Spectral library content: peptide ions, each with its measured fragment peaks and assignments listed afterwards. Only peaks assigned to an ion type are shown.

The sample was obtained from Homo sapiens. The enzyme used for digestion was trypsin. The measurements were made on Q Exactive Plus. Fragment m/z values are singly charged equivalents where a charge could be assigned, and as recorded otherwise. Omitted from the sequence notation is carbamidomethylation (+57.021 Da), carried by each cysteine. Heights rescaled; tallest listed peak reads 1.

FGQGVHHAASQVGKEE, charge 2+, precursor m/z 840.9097
mz:120.0806 ab:1.000 <Imm-F>
mz:259.0940 ab:0.209 <y2-H2O>
mz:315.1656 ab:0.232 <internal-SQV>
mz:405.1951 ab:0.663 <y3>
mz:462.2181 ab:0.909 <y4>
mz:551.7595 ab:0.449 <b11-H2O++>
mz:560.7681 ab:0.453 <b11++>
mz:561.2787 ab:0.271 <y5>
mz:626.3002 ab:0.527 <b6>
mz:758.3691 ab:0.265 <y7-H2O>
mz:763.3585 ab:0.653 <b7>
mz:834.3944 ab:0.690 <b8>
mz:905.4326 ab:0.442 <b9>
mz:1055.5039 ab:0.536 <y10>
mz:1102.5046 ab:0.350 <b11-H2O>
mz:1120.5206 ab:0.781 <b11>
mz:1192.5675 ab:0.491 <y11>
mz:1219.5953 ab:0.607 <b12>
mz:1533.7477 ab:0.730 <b15>
How sure: very high, 99%

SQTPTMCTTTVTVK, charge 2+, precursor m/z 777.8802
mz:129.1020 ab:0.073 <y1-H2O>
mz:130.0860 ab:0.063 <y1-NH3>
mz:147.1124 ab:0.116 <y1>
mz:171.1123 ab:0.114 <internal-TP-CO>
mz:181.0963 ab:0.067 <internal-TP-H2O>
mz:188.1019 ab:0.032 <a2>
mz:198.0868 ab:0.022 <b2-H2O>
mz:199.0709 ab:0.106 <b2-NH3>
mz:199.1072 ab:0.143 <internal-TP>
mz:216.0973 ab:0.795 <b2>
mz:246.1801 ab:0.066 <y2>
mz:299.1352 ab:0.036 <b3-H2O>
mz:300.1181 ab:0.087 <b3-NH3>
mz:312.1367 ab:0.039 <internal-PTM-H2O>
mz:317.1446 ab:0.235 <b3>
mz:330.1476 ab:0.026 <internal-PTM>
mz:347.2279 ab:0.159 <y3>
mz:446.2944 ab:0.052 <y4>
mz:490.1780 ab:0.042 <internal-PTMC>
mz:547.3444 ab:0.068 <y5>
mz:591.2251 ab:0.029 <internal-PTMCT>
mz:628.2728 ab:0.023 <b6-H2O>
mz:646.2788 ab:0.030 <b6>
mz:648.3905 ab:0.094 <y6>
mz:692.2766 ab:0.027 <internal-PTMCTT>
mz:749.4392 ab:0.134 <y7>
mz:909.4683 ab:0.303 <y8>
mz:1040.5063 ab:0.277 <y9>
mz:1141.5549 ab:0.223 <y10>
mz:1220.5977 ab:0.028 <y11-H2O>
mz:1238.6072 ab:1.000 <y11>
mz:1321.6479 ab:0.127 <y12-H2O>
mz:1339.6526 ab:0.244 <y12>
How sure: very high, 99%